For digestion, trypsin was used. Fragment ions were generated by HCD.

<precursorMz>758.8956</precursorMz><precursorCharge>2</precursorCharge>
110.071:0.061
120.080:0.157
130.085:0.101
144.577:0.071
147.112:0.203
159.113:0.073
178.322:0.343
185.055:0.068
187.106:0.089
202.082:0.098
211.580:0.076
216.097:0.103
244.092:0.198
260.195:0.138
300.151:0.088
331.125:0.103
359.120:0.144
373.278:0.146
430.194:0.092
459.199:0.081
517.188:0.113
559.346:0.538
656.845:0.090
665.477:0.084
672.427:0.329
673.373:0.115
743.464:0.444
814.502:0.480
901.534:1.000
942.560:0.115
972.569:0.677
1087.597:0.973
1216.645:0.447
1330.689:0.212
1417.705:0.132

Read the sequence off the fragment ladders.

The 2+ precursor ion, m/z 758.8956, has neutral mass 1515.777 Da.

The y series is read from the C-terminus and starts from water plus a proton (19.018):
y1 147.112: +128.094 = K
y2 260.195: +113.083 = L/I
y3 373.278: +113.083 = L/I
y(n) 559.346: +186.068 = a gap consistent with W, or A + D, or E + G
y(n) 672.427: +113.081 = L/I
y(n) 743.464: +71.037 = A
y(n) 814.502: +71.038 = A
y(n) 901.534: +87.032 = S
y(n) 972.569: +71.035 = A
y(n) 1087.597: +115.028 = D
y(n) 1216.645: +129.048 = E
y(n) 1330.689: +114.044 = N
y(n) 1417.705: +87.016 = S
What remains between the final y ion and the whole peptide (MH+)? 99.08 = V

With a proton (1.007) as the starting point, the b ladder from the N-terminus reads:
b(n) 187.106: +186.099 = a gap consistent with W, or S + V
b(n) 430.194: +243.088 = a gap consistent with D + Q, or E + N, or G + W

These steps get as far as VSNEDASAAL(186.068 Da)LLK, leaving the gaps open. I and L are not distinguished.

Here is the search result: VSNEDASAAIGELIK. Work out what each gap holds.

GE weighs 186.064, for the gap of 186.068.
The whole peptide comes to 1515.778 Da, against 1515.777 measured.

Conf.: 0.99
Identified fragments: 147.112 y1; 260.195 y2; 373.278 y3; 559.346 y5; 672.427 y6; 743.464 y7; 814.502 y8; 901.534 y9; 972.569 y10; 1087.597 y11; 1216.645 y12; 1330.689 y13; 1417.705 y14; 187.106 b2; 430.194 b4; 130.085 y1-NH3; 656.845 y13-H2O^2; 159.113 a2; 202.082 int SN; 216.097 int NE-CO; 244.092 int NE; 331.125 int SNE; 359.120 int NED